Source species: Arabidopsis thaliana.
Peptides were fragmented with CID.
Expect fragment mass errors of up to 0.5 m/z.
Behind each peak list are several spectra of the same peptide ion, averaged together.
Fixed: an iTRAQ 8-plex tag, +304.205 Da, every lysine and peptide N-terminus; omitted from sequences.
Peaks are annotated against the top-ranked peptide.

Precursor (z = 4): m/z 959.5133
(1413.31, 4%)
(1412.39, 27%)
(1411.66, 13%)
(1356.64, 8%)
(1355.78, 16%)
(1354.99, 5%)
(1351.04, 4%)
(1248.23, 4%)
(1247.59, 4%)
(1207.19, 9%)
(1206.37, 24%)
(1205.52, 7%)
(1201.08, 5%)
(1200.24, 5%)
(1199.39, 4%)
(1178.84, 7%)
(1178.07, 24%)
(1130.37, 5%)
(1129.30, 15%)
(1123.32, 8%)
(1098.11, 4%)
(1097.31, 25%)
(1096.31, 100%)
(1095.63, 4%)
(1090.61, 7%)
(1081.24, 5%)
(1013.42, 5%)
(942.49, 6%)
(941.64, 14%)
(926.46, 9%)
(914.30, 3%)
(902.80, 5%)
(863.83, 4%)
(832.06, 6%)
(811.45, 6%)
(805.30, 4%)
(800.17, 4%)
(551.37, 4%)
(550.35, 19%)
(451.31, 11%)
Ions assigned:
ion	m/z
y1	451.31
y2	550.35
y4	811.45
y5	926.46
y6	1013.42
b21++	1247.59
b24++	1411.66
y2 isotope	551.37
Proposed peptide: AIQPFGAFVDFGAFTDGLVHVSQLSDNFVK (good)
Formula: C165[13C]14H268N42[15N]2O49; Explained intensity: 16%